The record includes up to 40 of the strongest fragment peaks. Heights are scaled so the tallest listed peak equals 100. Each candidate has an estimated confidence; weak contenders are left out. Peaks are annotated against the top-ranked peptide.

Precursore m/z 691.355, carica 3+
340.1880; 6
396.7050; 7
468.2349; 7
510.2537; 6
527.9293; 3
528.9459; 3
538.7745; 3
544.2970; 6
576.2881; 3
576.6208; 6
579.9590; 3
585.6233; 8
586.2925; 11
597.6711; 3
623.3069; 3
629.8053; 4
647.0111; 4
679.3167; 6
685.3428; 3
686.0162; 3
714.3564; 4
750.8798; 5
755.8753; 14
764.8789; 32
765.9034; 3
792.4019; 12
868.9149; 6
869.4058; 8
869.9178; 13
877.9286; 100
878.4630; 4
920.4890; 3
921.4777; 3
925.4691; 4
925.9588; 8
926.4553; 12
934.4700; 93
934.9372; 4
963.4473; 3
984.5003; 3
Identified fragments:
- 544.2970: y5
- 679.3167: b6
- 792.4019: b7 +I
- 396.7050: b7(2+)
- 714.3564: b14(2+)
- 764.8789: b15(2+) +T
- 877.9286: b17(2+) +PE
- 934.4700: b18(2+) +L
- 755.8753: b15-H2O(2+)
- 868.9149: b17-H2O(2+)
- 925.4691: b18-H2O(2+)
- 925.9588: b18-NH3(2+)
- 685.3428: parent-H2O(3+)
- 340.1880: internal PEL
- 926.4553: b18-NH3(2+)+i
Assignment: QSRSGYIPSGHSLGTPELVS, highly likely
Modified residues: none; Molecular formula: C89H142N26O31; Share of listed intensity explained: 72%; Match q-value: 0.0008; Species: Mus musculus; Order taken from the database: Q1-Y6, P8-G14, P16-E17, V19-S20

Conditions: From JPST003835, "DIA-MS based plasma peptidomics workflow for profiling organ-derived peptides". Source organism: Mus musculus. Sample conditions: material: kidney; extract: endogenous peptide extract. A protease was not used on the sample before the peptides were measured. Run on timsTOF HT.